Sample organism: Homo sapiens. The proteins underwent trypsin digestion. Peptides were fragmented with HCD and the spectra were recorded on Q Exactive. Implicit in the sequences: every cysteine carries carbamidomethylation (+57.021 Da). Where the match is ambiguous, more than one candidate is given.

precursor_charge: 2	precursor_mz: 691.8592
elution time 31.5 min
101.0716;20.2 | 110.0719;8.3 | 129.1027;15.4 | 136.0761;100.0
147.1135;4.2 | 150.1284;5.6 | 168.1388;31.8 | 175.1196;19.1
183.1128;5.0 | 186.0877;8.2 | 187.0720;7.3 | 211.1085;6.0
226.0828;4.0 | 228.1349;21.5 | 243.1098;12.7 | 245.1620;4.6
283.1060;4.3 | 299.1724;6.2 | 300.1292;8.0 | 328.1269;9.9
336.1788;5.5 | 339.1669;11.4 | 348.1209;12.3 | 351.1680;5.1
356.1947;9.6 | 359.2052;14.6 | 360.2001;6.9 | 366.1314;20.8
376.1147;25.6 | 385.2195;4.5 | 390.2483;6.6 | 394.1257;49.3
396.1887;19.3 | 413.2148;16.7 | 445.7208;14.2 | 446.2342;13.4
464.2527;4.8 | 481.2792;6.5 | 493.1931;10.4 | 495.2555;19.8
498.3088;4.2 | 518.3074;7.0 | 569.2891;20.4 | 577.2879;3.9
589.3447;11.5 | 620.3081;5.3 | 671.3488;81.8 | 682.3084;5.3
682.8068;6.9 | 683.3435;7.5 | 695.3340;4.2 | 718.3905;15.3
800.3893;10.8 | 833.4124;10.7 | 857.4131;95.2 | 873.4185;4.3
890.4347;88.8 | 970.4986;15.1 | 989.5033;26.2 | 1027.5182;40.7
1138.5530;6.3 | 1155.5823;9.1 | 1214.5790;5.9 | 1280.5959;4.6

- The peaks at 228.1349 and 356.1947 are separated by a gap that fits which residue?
  Observed difference: 128.0598. Matching residue: glutamine (Q). Residue mass: 128.0586.

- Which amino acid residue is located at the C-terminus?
  Arginine, i.e. R.

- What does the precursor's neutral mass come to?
  Neutral mass: 1381.704 Da; formula: (m/z − 1.00728) × 2.

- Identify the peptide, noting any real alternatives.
  1. LNQGIGEPQSPSR, probability 0.99

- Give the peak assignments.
  imm(Q) = 101.0716 | y1 = 175.1196 | b2-NH3 = 211.1085 | b2 = 228.1349 | internal QGI = 299.1724 | internal NQG = 300.1292 | y6++ = 336.1788 | b3-NH3 = 339.1669 | b3 = 356.1947 | y3 = 359.2052 | a4 = 385.2195 | b4-NH3 = 396.1887 | b4 = 413.2148 | y4 = 446.2342 | y11-H2O++ = 569.2891 | y6 = 671.3488 | prec-NH3++ = 683.3435 | b7-NH3 = 695.3340 | y7 = 800.3893 | y8 = 857.4131 | y9 = 970.4986 | y10 = 1027.5182 | y11-NH3 = 1138.5530 | y11 = 1155.5823